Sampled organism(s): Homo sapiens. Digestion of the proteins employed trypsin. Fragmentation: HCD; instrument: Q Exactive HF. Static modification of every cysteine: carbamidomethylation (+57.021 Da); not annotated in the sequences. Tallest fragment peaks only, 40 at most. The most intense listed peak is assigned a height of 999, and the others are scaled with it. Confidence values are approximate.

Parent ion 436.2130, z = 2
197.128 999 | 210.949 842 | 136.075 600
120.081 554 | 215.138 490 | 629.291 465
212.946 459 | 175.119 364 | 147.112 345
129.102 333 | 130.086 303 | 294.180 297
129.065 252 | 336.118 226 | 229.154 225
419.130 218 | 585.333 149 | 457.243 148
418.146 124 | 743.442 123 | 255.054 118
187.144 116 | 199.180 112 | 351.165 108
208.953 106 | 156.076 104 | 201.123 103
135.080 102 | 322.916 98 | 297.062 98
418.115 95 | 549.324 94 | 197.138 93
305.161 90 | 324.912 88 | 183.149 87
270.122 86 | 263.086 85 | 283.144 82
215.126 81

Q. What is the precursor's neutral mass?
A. The value is 870.411 Da, the product of (m/z − 1.00728) and 2.

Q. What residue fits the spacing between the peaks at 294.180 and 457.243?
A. Delta = 163.063; match: tyrosine (Y) (residue mass 163.063).

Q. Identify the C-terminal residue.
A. K = lysine.

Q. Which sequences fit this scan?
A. EIGDYFK 95%

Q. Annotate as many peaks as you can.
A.
136.075 → Y immonium
120.081 → F immonium
215.138 → a(2)
629.291 → y(5)
147.112 → y(1)
129.102 → y(1)-H2O
130.086 → y(1)-NH3
294.180 → y(2)
336.118 → int. GDY
457.243 → y(3)